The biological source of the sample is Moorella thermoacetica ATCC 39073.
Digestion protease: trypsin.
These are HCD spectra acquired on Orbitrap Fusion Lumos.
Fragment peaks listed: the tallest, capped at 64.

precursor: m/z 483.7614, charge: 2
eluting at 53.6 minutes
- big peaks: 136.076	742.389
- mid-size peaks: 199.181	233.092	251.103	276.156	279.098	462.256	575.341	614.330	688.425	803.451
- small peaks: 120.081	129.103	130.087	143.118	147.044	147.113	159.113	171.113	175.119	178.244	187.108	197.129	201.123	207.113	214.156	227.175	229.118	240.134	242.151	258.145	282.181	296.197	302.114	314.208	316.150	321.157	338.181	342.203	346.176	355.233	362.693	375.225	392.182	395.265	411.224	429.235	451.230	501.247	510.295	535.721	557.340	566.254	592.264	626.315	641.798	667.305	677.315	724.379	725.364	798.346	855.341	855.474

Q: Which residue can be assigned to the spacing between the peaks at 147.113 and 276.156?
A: It works out to 129.043, which fits glutamate (E) (residue mass 129.043).

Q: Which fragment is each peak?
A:
mz,ion
147.11,y(1)
276.16,y(2)
375.23,y(3)
462.26,y(4)
575.34,y(5)
688.43,y(6)
803.45,y(7)
279.10,b(2)
392.18,b(3)
129.10,y(1)-18
130.09,y(1)-17
258.15,y(2)-18
251.10,a(2)
159.11,int(SV-28)
187.11,int(SV)
199.18,int(IL-28)
201.12,int(LS)
227.18,int(IL)
229.12,int(DI)
296.20,int(ILS-18)
314.21,int(ILS)
316.15,int(SVE)
342.20,int(DIL)
429.24,int(DILS)
136.08,Y immonium

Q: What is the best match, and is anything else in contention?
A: YDILSVEK - almost certain
Further peaks fit a co-eluting peptide: LGMTDFER, 2+, precursor 484.73. Ions: b(2) 171.11, y(1) 175.12, y(3) 451.23, y(4) 566.25, y(5) 667.31, y(6) 798.35